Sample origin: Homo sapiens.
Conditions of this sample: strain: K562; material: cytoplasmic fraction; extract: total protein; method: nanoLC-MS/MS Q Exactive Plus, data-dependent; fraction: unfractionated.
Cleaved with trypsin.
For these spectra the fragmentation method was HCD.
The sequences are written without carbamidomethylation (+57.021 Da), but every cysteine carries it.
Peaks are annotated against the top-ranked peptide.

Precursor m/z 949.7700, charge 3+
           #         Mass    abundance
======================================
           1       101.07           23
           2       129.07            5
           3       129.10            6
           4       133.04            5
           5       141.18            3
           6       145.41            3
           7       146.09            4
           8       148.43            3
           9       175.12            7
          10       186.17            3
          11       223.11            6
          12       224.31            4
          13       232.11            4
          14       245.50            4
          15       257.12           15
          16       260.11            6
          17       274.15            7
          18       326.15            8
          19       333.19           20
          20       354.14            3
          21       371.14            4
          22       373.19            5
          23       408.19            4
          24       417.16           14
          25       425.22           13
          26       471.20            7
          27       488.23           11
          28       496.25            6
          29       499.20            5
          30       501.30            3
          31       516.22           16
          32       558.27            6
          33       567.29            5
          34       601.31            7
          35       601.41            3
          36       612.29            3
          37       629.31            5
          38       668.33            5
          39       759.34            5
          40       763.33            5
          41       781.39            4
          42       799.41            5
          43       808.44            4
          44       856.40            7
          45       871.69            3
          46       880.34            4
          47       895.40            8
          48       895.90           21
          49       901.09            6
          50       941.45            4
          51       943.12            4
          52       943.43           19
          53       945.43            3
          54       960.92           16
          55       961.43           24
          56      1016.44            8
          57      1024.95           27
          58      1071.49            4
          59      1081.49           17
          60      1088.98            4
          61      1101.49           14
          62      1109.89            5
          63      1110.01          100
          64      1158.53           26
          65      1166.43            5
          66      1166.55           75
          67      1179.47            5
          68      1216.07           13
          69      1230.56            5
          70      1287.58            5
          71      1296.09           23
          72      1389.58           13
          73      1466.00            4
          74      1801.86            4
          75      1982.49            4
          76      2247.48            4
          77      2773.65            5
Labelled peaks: 175.12 (y1 +R), 333.19 (y3 +GT), 496.25 (y4 +Y), 567.29 (y5 +A), 668.33 (y6 +T), 856.40 (y8 +GM), 943.43 (y9 +S), 1071.49 (y10 +Q), 1158.53 (y11 +S), 1389.58 (y13 +CA), 759.34 (y14++ +K), 895.40 (y17++ +GTN), 960.92 (y18++ +M), 1081.49 (y20++ +LQ), 1110.01 (y21++ +G), 1166.55 (y22++ +I), 1216.07 (y23++ +V), 1296.09 (y24++ +C), 129.07 (b2 +AG), 257.12 (b3 +Q), 417.16 (b4 +C), 516.22 (b5 +V), 629.31 (b6 +I), 799.41 (b8 +GL), 1101.49 (y21-NH3++), 1287.58 (y24-NH3++), 499.20 (b5-NH3), 612.29 (b6-NH3), 781.39 (b8-H2O), 101.07 (a2), 488.23 (a5), 601.31 (a6), 232.11 (internal CV-CO), 260.11 (internal CV), 373.19 (internal CVI), 133.04 (C(cam) immonium), 961.43 (y18++ isotope)
Proposed sequence: AGQCVIGLQMGTNKCASQSGMTAYGTR, 99%
Mods: only the fixed ones
Formula: C114H191N37O40S4
Calculated monoisotopic mass: 2846.2932 Da
Cleavages seen: 20 of 26
Protein match: Calponin-2 (CNN2, Q99439)
Measured neutral mass: 2846.288 Da